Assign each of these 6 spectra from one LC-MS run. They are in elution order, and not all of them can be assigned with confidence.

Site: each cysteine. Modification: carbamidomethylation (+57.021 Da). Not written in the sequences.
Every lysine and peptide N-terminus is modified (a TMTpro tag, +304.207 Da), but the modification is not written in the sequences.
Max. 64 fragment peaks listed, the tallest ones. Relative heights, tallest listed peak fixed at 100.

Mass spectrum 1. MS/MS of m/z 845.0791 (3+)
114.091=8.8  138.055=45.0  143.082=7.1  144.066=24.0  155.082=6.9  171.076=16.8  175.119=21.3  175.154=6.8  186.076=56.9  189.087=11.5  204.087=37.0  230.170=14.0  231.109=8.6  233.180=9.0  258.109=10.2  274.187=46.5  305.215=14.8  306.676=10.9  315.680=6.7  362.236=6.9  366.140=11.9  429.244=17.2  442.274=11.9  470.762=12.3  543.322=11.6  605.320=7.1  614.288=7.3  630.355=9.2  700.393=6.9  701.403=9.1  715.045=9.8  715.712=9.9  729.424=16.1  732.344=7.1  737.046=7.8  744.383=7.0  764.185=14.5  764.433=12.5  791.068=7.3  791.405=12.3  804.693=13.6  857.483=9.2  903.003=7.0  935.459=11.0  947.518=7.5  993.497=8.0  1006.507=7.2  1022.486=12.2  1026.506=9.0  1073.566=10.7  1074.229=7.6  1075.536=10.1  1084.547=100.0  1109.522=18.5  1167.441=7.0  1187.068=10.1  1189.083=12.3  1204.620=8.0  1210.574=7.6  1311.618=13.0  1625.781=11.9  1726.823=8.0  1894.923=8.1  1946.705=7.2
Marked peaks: 1084.547 is Y0++; 186.076 is HexNAc-H2O; 274.187 is y2; 138.055 is HexNAc fragment; 204.087 is HexNAc; 144.066 is HexNAc fragment; 175.119 is y1; 1109.522 is y11; 429.244 is b5++; 171.076 is int TS-H2O; 729.424 is b4; 305.215 is whole tag; 1311.618 is y13; 470.762 is b6-H2O++; 791.405 is y7; 1022.486 is y10; 366.140 is HexHexNAc; 1625.781 is y16; 442.274 is b1; 543.322 is b2; 189.087 is int TS; 935.459 is y9; 306.676 is b3-H2O++; 630.355 is b3; 857.483 is b5; 1894.923 is b16; 1726.823 is y17; 1210.574 is y12; 791.068 is Y1+++; 155.082 is int GP; 315.680 is b3++
Best hit: HTSVQTTSSGSGPFTDVR + O-linked sugar of composition HexNAc1Hex1 (+365.132 Da) (site open)
Chance of being right: 0.90
Measured neutral mass: 2532.215 Da

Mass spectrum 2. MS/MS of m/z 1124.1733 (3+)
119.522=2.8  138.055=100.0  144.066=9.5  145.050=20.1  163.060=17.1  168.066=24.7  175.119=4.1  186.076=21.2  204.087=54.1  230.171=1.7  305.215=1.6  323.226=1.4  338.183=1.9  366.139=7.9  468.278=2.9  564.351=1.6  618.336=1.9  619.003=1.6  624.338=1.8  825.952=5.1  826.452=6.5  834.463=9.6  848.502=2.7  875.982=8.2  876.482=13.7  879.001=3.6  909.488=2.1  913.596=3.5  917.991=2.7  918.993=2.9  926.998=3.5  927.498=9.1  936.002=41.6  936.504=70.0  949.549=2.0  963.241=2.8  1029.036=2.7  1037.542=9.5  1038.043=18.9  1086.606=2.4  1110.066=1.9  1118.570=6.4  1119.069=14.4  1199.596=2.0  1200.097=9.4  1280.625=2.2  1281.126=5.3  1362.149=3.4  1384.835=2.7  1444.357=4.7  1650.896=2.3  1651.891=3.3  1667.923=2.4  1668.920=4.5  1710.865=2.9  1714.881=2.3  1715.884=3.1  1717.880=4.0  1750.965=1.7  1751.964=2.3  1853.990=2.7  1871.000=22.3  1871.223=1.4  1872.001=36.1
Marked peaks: 138.055 is HexNAc fragment; 936.504 is Y1++ M+1; 204.087 is HexNAc; 936.002 is Y1++; 1872.001 is Y1 M+1; 168.066 is HexNAc-2H2O; 1871.000 is Y1; 186.076 is HexNAc-H2O; 1038.043 is Y2++ M+1; 1119.069 is Y3++ M+1; 834.463 is Y0++; 144.066 is HexNAc fragment; 1037.542 is Y2++; 366.139 is HexHexNAc; 1118.570 is Y3++; 1281.126 is Y5++ M+1; 1668.920 is Y0 M+1; 175.119 is y1; 468.278 is b1; 848.502 is y7; 1086.606 is y9; 1667.923 is Y0; 1280.625 is Y5++; 1199.596 is Y4++; 949.549 is y8; 338.183 is y2; 624.338 is Y1+++; 305.215 is whole tag; 564.351 is y4
Best hit: YN[Glycan:HexNAc2Hex8]HTGQVIIYR
Chance of being right: 0.90
Bond coverage: 7 of 10
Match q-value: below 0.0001
Protein: Integrin alpha-1 (ITGA1, P56199)
Measured neutral mass: 3369.498 Da

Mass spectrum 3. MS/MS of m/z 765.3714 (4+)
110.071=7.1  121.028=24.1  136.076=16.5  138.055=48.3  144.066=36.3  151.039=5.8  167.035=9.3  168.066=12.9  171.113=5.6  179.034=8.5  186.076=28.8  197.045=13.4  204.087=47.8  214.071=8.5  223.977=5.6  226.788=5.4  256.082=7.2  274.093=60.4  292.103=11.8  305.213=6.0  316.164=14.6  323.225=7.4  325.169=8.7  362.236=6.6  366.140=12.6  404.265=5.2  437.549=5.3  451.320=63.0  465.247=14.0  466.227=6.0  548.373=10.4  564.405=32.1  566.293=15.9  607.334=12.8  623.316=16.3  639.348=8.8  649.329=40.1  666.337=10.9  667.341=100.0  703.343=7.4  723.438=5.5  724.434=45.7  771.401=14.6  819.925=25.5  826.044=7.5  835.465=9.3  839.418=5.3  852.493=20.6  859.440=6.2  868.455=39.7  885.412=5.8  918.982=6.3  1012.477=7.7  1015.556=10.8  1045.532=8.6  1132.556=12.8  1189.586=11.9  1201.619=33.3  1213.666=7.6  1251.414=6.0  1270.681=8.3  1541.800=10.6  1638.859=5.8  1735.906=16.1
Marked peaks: 667.341 is b3; 451.320 is y1; 274.093 is NeuAc-H2O; 138.055 is HexNAc fragment; 204.087 is HexNAc; 724.434 is y3; 649.329 is b3-H2O; 868.455 is y13++; 144.066 is HexNAc fragment; 1201.619 is Y0++; 564.405 is y2; 186.076 is HexNAc-H2O; 819.925 is y12++; 852.493 is y4; 136.076 is imm. Y; 1735.906 is y13; 566.293 is b2; 771.401 is y11++; 465.247 is b1; 168.066 is HexNAc-2H2O; 607.334 is y7++; 1132.556 is b8; 366.140 is HexHexNAc; 1189.586 is b9; 292.103 is NeuAc; 1015.556 is y5; 1541.800 is y11; 835.465 is y4-NH3; 639.348 is a3; 1045.532 is b7; 1270.681 is y8; 1213.666 is y7; 918.982 is y14++; 305.213 is whole tag; 466.227 is int PPPSS; 1638.859 is y12
Best hit: CTTPPPSSGPTYQCLK with O-linked sugar of composition HexNAc1Hex1NeuAc1 (+656.228 Da) (unlocalised)
Chance of being right: 0.90
Measured neutral mass: 3057.456 Da

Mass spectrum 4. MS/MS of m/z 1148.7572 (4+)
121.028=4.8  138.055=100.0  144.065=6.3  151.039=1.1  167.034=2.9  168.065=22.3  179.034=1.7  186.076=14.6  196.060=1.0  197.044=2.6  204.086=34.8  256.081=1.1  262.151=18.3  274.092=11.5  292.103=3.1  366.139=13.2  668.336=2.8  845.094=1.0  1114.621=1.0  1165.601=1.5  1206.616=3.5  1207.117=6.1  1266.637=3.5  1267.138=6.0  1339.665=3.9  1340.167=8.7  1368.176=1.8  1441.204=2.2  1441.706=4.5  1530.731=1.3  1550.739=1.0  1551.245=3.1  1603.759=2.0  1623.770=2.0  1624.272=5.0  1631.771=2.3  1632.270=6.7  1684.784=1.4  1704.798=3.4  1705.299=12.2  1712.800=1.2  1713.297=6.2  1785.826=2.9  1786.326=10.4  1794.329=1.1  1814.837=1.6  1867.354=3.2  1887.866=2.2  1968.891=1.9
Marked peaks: nothing assigned
Best hit: not identified
Measured neutral mass: 4591.000 Da

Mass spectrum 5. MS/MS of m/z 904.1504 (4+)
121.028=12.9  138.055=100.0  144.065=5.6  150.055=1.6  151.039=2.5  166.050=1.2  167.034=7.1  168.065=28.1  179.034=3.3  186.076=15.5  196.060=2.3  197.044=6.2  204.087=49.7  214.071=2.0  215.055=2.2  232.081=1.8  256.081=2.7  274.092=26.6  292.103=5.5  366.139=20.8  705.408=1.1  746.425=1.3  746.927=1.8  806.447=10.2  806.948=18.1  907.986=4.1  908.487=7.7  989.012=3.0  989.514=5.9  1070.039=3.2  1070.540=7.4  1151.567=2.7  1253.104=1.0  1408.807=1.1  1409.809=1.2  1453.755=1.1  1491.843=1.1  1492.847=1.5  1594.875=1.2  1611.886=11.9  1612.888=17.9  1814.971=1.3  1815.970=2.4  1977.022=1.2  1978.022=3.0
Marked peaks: nothing assigned
Best hit: unidentified
Measured neutral mass: 3612.572 Da

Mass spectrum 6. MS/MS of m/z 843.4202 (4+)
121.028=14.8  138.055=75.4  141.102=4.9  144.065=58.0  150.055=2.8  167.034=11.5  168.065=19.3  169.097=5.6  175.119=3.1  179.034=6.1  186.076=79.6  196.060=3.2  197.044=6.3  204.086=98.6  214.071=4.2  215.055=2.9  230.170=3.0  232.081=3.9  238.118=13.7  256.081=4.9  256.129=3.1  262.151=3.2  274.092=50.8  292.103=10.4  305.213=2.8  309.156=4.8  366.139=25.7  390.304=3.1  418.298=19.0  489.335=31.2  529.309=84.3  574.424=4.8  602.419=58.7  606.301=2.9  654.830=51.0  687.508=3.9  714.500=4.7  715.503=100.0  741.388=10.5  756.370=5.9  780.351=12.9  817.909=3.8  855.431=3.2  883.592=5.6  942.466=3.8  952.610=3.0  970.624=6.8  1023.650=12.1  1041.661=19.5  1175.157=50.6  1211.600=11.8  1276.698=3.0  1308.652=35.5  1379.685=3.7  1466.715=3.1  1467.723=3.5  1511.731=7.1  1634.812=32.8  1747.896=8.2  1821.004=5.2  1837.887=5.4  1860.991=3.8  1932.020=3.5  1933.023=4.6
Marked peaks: 715.503 is b4; 204.086 is HexNAc; 529.309 is y5; 186.076 is HexNAc-H2O; 138.055 is HexNAc fragment; 602.419 is b3; 144.065 is HexNAc fragment; 654.830 is y13++; 274.092 is NeuAc-H2O; 1175.157 is Y0++; 1308.652 is y13; 1634.812 is y17; 489.335 is b2; 366.139 is HexHexNAc; 1041.661 is b8; 168.065 is HexNAc-2H2O; 418.298 is b1; 238.118 is int PAS-H2O; 1023.650 is b8-H2O; 1211.600 is y12; 741.388 is y7; 292.103 is NeuAc; 1747.896 is y18; 970.624 is b7; 169.097 is int PA; 883.592 is b6; 1821.004 is b16; 141.102 is int PA-CO; 574.424 is a3; 1933.023 is y20 M+1; 687.508 is a4; 817.909 is y17++; 1860.991 is y19; 942.466 is y9; 1379.685 is y14; 1467.723 is y15 M+1; 1932.020 is y20; 855.431 is y8; 262.151 is y2; 1466.715 is y15; 175.119 is y1; 256.129 is int PAS; 390.304 is a1; 952.610 is b7-H2O; 1276.698 is Y1++; 606.301 is y12++; 305.213 is whole tag
Best hit: LAILPASAPPATSNPDPAVSR, carrying O-linked sugar of composition HexNAc2Hex2NeuAc1 (+1021.360 Da) at an undetermined site
Chance of being right: 0.90
Measured neutral mass: 3369.652 Da

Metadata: Source organism: Homo sapiens. Glycoproteomic profiling of human aortic valve leaflets to study extracellular matrix and proteoglycan (hyalectan) remodeling in calcific aortic valve disease. Control valves from transplant donors were compared with noncalcified and calcified regions of diseased valves, multiplexed by TMTpro labelling with a pooled reference channel. Sample conditions: material: aortic valve leaflet; extract: guanidine HCl extract, glycopeptide enriched (HILIC-Z); multiplexed groups: control valve, noncalcified and calcified regions of diseased valve, pooled reference. Protease: trypsin. Instrument and fragmentation method: Orbitrap Ascend, HCD.